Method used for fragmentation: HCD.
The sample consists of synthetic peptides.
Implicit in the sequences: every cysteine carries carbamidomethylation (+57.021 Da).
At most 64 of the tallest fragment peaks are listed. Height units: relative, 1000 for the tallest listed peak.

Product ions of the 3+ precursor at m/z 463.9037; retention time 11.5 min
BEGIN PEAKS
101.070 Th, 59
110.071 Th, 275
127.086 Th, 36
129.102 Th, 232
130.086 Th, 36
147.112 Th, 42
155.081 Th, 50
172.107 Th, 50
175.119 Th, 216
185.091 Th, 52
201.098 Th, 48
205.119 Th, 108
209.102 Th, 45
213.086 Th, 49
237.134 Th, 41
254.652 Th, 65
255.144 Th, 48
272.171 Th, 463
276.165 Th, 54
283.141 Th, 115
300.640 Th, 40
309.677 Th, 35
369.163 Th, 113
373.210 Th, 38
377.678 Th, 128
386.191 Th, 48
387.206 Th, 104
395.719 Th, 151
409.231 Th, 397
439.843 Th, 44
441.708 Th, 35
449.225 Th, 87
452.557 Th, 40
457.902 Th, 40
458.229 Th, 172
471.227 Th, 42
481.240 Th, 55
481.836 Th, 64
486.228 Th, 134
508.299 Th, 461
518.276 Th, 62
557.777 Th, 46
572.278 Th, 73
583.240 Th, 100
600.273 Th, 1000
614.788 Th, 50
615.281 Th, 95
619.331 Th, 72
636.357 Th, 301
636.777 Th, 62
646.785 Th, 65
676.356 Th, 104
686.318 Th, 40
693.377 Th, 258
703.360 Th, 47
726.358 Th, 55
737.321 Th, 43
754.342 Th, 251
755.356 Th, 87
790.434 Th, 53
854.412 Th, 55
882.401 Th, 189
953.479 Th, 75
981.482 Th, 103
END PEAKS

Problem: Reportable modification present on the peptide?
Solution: None.

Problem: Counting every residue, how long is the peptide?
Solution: It contains 12 residues.

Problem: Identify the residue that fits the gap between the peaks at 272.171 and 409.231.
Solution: Observed 137.060, residue mass 137.059, matched to histidine (H).

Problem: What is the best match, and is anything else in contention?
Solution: AREENPGQVHPR
Conf.: 0.99

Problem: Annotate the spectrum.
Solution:
ion	m/z
y1+	175.119
y2+	272.171
y3+	409.231
y3++	205.119
y4+	508.299
y4++	254.652
y5+	636.357
y6+	693.377
y7+	790.434
y7++	395.719
b4+	486.228
b5+	600.273
b5++	300.640
b7+	754.342
b7++	377.678
b8+	882.401
b8++	441.708
b9+	981.482
y2-NH3+	255.144
y5-NH3+	619.331
y6-NH3+	676.356
y7-NH3++	387.206
b5-NH3+	583.240
b7-NH3+	737.321
b7-NH3++	369.163
a5+	572.278
a8+	854.412
a9+	953.479
p-H2O+++	457.902
p-NH3+++	458.229
internal PG-CO	127.086
internal PG	155.081
internal VH	237.134
internal PGQ	283.141
imm. Q	101.070
imm. H	110.071

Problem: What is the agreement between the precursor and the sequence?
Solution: The theoretical m/z is 463.9042, which gives an error of -1.2 ppm.

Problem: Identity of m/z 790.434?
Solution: For m/z 790.434, the assignment is y7+: the last 7 residues (PGQVHPR), charge 1+.

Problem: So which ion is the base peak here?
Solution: m/z 600.273 corresponds to b5+, i.e. the first 5 residues (AREEN), charge 1+.

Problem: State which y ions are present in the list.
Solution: y1, y2, y3, y4, y5, y6 and y7.